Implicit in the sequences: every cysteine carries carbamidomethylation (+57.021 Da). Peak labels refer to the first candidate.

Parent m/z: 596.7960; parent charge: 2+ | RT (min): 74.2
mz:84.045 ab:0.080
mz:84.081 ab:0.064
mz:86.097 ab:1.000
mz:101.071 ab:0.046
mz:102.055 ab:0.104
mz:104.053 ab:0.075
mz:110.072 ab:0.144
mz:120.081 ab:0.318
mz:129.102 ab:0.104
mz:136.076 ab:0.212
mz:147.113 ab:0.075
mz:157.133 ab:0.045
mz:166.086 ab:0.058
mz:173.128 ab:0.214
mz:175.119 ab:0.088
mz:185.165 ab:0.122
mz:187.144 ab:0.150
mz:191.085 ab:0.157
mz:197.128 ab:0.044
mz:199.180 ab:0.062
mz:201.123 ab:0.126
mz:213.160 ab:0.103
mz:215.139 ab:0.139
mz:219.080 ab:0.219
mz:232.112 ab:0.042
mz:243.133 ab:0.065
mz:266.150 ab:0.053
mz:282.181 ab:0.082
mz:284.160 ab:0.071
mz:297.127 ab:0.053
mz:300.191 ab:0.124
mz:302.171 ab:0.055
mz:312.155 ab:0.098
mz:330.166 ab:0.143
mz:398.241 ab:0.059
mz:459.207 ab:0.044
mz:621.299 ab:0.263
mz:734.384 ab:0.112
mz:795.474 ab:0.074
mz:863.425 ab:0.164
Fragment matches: 175.119: y1+ +R, 621.299: y5+, 734.384: y6+ +L, 863.425: y7+ +E, 330.166: b3+ +[+42.0106]-SSI, 459.207: b4+ +E, 312.155: b3-H2O+, 102.055: a1+, 302.171: a3+, 173.128: int SI-CO, 201.123: int SI, 215.139: int IE-CO, 243.133: int IE, 84.045: immonium E-H2O, 86.097: immonium L/I, 136.076: immonium Y
Match: [+42.0106]-SSIELPEGYR
Assignment confidence: fairly high
Precursor mass error: +0.2 ppm
Matched intensity: 55%
Taxon: Giardia intestinalis
Observed mass: 1191.577 Da

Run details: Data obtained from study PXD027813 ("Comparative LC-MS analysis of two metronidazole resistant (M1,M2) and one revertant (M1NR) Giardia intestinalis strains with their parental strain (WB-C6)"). Source species: Giardia lamblia ATCC 50803. The sample: material: trophozoite cells; medium: TYI-S-33; strain: WB-C6; genotype: parental, metronidazole sensitive. Proteolysis was carried out with trypsin. Tandem mass spectra were obtained on Q Exactive Plus by means of HCD fragmentation.